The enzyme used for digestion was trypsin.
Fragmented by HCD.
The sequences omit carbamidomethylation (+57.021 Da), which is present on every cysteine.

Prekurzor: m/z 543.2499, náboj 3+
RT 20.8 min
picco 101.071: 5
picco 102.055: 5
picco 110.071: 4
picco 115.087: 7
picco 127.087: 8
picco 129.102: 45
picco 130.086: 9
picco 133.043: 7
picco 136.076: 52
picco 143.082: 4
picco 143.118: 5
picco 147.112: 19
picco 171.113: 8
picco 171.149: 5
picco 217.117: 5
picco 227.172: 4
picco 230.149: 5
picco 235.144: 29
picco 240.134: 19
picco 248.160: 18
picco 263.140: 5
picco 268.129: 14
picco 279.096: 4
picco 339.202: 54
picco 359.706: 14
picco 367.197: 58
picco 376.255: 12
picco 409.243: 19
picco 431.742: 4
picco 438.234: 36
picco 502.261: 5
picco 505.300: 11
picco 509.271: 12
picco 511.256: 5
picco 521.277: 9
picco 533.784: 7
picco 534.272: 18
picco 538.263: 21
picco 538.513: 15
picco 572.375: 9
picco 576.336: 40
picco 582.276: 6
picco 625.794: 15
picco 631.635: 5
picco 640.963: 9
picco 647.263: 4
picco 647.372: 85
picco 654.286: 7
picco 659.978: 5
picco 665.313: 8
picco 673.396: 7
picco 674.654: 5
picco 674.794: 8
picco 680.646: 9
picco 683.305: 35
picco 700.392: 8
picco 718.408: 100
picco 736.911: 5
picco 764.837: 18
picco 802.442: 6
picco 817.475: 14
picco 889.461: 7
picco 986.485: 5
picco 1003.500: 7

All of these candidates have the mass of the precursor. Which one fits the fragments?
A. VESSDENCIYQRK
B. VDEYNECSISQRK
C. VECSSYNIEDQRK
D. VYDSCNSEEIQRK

D, i.e. VYDSCNSEEIQRK. How many b and y ions does each candidate match? 3 for A, 3 for B, 2 for C and 11 for D.

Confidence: very strong
Assigned peaks:
Q immonium 101.071
E immonium 102.055
y(1)-H2O 129.102
y(1)-NH3 130.086
C(cam) immonium 133.043
Y immonium 136.076
y(1) 147.112
a(2) 235.144
b(2) 263.140
y(8)²⁺ 502.261
y(9)²⁺ 582.276
y(10)²⁺ 625.794
y(5) 673.396
y(11)-NH3²⁺ 674.794
y(11)²⁺ 683.305
y(12)²⁺ 764.837
y(6) 802.442
y(7) 889.461
y(8)-NH3 986.485
y(8) 1003.500